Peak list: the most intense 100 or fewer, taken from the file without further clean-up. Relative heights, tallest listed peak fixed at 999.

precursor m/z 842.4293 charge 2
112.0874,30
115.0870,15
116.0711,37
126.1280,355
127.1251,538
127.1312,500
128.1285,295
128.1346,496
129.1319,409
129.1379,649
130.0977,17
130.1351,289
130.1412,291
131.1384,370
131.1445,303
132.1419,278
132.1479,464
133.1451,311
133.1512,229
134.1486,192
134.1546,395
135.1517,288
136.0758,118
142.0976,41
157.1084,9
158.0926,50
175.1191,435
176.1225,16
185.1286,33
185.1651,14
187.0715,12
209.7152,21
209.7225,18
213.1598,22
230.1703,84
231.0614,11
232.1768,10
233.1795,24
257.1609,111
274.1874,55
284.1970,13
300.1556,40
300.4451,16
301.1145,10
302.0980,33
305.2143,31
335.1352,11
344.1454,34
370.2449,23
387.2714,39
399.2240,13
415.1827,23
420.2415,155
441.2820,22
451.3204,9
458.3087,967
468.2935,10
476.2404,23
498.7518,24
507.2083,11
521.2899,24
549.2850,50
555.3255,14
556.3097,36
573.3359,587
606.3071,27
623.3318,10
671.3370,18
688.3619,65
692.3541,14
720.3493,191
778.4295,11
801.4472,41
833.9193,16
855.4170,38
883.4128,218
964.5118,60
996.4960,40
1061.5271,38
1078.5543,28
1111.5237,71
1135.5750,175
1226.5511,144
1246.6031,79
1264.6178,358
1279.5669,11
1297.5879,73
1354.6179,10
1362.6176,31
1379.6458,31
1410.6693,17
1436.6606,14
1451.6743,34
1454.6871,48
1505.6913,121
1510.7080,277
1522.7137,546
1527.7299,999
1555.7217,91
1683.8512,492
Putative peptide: (+304.21)-DEGNYLDDALVR (secure, 99%)
Chemical formula: C66[13C]7H115N17[15N]2O26; Calculated mass: 1682.8436 Da; Share of listed intensity explained: 82%; Backbone bonds with an ion: 11 of 11; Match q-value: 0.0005; Protein: Annexin A4 (ANXA4, P09525); Position in protein: 161-172; Organism: Homo sapiens; Measured neutral mass: 1682.844 Da
Assignments:
175.1191 → y1
274.1874 → y2
387.2714 → y3
458.3087 → y4
573.3359 → y5
688.3619 → y6
801.4472 → y7
964.5118 → y8
1078.5543 → y9
1135.5750 → y10
1264.6178 → y11
420.2415 → b1
549.2850 → b2
606.3071 → b3
720.3493 → b4
883.4128 → b5
996.4960 → b6
1111.5237 → b7
1226.5511 → b8
1297.5879 → b9
1410.6693 → b10
157.1084 → y1-H2O
158.0926 → y1-NH3
257.1609 → y2-NH3
370.2449 → y3-NH3
441.2820 → y4-NH3
555.3255 → y5-H2O
556.3097 → y5-NH3
671.3370 → y6-NH3
1061.5271 → y9-NH3
1246.6031 → y11-H2O
1279.5669 → b9-H2O
521.2899 → a2
692.3541 → a4
855.4170 → a5
833.9193 → parent-NH3^2
1683.8512 → parent
185.1286 → int(AL)
185.1651 → int(LV-CO)
187.0715 → int(EG)
213.1598 → int(LV)
231.0614 → int(DD)
284.1970 → int(ALV)
300.1556 → int(DAL)
301.1145 → int(EGN)
302.0980 → int(DDA)
335.1352 → int(GNY)
344.1454 → int(LDD)
399.2240 → int(DALV)
415.1827 → int(LDDA)
507.2083 → int(YLDD)
112.0874 → Imm-R-NH3
136.0758 → Imm-Y
305.2143 → cleaved tag
126.1280 → reporter
127.1251 → reporter
127.1312 → reporter
128.1285 → reporter
128.1346 → reporter
129.1319 → reporter
129.1379 → reporter
130.1351 → reporter
130.1412 → reporter
131.1384 → reporter
131.1445 → reporter
132.1419 → reporter
132.1479 → reporter
133.1451 → reporter
133.1512 → reporter
134.1486 → reporter
134.1546 → reporter
135.1517 → reporter
176.1225 → y1 13C

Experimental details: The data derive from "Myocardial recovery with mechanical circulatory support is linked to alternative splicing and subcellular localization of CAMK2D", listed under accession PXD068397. The sample derives from Homo sapiens. For digestion, trypsin was used. The instrument used was Q Exactive HF-X. Where isotope peaks gave a fragment's charge, it was converted to its singly charged m/z.